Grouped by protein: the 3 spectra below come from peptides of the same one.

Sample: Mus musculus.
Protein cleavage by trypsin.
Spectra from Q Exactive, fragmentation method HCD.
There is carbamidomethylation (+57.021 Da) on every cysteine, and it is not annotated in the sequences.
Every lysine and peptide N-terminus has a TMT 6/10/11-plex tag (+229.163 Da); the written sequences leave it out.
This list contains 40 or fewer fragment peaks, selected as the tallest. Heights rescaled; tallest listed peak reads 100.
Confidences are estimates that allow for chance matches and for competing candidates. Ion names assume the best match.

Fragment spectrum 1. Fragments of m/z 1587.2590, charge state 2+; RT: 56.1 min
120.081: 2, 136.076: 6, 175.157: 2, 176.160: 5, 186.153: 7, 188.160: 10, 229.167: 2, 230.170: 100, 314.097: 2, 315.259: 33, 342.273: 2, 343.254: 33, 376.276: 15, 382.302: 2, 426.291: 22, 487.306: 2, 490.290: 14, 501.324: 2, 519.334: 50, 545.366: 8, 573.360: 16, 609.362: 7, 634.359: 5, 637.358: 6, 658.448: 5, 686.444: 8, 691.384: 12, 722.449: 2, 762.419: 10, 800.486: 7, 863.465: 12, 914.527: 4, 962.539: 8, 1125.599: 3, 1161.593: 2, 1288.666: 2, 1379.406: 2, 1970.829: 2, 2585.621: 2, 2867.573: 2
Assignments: 376.276 is y1+ +K, 519.334 is y2+ +E(me), 634.359 is y3+ +D, 691.384 is y4+ +G, 762.419 is y5+ +A, 863.465 is y6+ +T, 962.539 is y7+ +V, 1125.599 is y8+ +Y, 1288.666 is y9+ +Y, 343.254 is b1+ +I, 490.290 is b2+ +M(ox), 637.358 is b3+ +F, 501.324 is y2-H2O+, 426.291 is b2-CH4SO+, 573.360 is b3-CH4SO+, 686.444 is b4-CH4SO+, 800.486 is b5-CH4SO+, 914.527 is b6-CH4SO+, 1161.593 is b8-CH4SO+, 315.259 is a1+, 609.362 is a3+, 120.081 is Imm-F, 136.076 is Imm-Y, 230.170 is intact tag
Peptide matches: {"IM(ox)FINNCSLTDDSEYYVTAGDE(me)K": 0.90}

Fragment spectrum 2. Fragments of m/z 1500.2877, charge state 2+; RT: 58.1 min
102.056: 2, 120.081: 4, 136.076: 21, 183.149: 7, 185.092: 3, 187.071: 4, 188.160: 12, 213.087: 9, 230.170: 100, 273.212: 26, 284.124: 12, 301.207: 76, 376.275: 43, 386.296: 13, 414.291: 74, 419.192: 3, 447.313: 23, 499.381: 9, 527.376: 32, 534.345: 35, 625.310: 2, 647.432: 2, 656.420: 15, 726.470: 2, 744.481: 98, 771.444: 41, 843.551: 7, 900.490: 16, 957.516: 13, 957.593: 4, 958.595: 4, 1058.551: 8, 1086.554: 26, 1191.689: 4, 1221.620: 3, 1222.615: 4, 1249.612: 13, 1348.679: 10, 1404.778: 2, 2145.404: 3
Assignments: 376.275 is y1+ +K, 447.313 is y2+ +A, 534.345 is y3+ +S, 647.432 is y4+ +L, 744.481 is y5+ +P, 843.551 is y6+ +V, 957.593 is y7+ +N, 1191.689 is y9+ +AY, 301.207 is b1+ +A, 414.291 is b2+ +L, 527.376 is b3+ +I, 656.420 is b4+ +E, 771.444 is b5+ +D, 900.490 is b6+ +E, 957.516 is b7+ +G, 1086.554 is b8+ +E, 1249.612 is b9+ +Y, 1348.679 is b10+ +V, 726.470 is y5-H2O+, 273.212 is a1+, 386.296 is a2+, 499.381 is a3+, 1058.551 is a8+, 1221.620 is a9+, 185.092 is internal PD-CO, 187.071 is internal EG, 213.087 is internal PD, 284.124 is internal PDA, 102.056 is Imm-E, 120.081 is Imm-F, 136.076 is Imm-Y, 230.170 is intact tag, 958.595 is y7+ M+1, 1222.615 is a9+ M+1
Peptide matches: {"ALIEDEGEYVFTPDAYNVPLSAK": 0.99}

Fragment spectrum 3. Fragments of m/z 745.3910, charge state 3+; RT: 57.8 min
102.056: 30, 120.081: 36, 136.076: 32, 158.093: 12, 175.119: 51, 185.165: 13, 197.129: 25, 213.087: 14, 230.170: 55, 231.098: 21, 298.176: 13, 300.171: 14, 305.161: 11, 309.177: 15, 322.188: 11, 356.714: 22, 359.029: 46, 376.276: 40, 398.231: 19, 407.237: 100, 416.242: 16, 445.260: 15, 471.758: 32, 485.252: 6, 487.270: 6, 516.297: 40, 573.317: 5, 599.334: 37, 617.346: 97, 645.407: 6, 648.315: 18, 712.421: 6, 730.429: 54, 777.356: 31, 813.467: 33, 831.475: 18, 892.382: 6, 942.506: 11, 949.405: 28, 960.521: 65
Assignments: 175.119 is y1+ +R, 322.188 is y2+ +F, 485.252 is y3+ +Y, 648.315 is y4+ +Y, 777.356 is y5+ +E, 892.382 is y6+ +N(deam), 949.405 is y7+ +G, 445.260 is b2+ +TN, 516.297 is b3+ +A, 617.346 is b4+ +T, 730.429 is b5+ +I, 831.475 is b6+ +T, 960.521 is b7+ +E, 158.093 is y1-NH3+, 305.161 is y2-NH3+, 599.334 is b4-H2O+, 712.421 is b5-H2O+, 813.467 is b6-H2O+, 942.506 is b7-H2O+, 213.087 is internal TE-H2O, 231.098 is internal TE, 102.056 is Imm-E, 120.081 is Imm-F, 136.076 is Imm-Y, 230.170 is intact tag
Peptide matches: {"TNATITELVIGN(deam)EYYFR": 0.99}

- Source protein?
  Myosin-binding protein C, slow-type (Mybpc1, A0A571BEN1).

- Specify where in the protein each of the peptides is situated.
  IMFINNCSLTDDSEYYVTAGDEK (295-317), ALIEDEGEYVFTPDAYNVPLSAK (480-502), TNATITELVIGNEYYFR (957-973).

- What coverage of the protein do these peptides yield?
  Sequence coverage is 6% (63 of 1139 residues).